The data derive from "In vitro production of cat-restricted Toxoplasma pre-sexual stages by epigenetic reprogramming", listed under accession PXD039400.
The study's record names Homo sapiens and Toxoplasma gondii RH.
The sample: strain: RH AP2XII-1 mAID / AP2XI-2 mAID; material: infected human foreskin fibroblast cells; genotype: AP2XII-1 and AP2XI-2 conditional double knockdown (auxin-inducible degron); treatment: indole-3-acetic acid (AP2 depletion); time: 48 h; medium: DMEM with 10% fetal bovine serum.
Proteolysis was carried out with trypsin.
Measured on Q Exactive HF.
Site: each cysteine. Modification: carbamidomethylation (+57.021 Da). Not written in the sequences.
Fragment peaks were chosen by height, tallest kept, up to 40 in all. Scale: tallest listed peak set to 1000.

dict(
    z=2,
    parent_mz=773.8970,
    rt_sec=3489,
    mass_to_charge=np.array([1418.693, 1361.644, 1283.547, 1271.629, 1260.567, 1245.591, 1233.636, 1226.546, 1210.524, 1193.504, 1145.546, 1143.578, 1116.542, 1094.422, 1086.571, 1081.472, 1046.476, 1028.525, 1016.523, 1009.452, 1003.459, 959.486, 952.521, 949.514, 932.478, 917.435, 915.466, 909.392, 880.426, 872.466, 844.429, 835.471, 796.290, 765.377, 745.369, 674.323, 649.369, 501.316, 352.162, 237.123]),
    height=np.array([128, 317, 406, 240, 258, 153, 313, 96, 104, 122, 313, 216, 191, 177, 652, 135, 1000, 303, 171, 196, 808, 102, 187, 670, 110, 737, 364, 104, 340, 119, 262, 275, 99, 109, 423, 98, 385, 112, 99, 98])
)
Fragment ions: 649.369: y5; 835.471: y7 +SV; 949.514: y8 +N; 1086.571: y9 +H; 1233.636: y10 +F; 1271.629: b11; 932.478: y8-NH3; 765.377: prec-NH3 2+
Assignment: GQQFHNSVPLYTR, probability 99%
Molecular formula: C69H103N21O20
Error: +6.9 ppm
Explained intensity: 25%
Cleavages seen: 6 of 12
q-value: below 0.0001
Protein's organism: Toxoplasma gondii
Precursor neutral mass: 1545.779 Da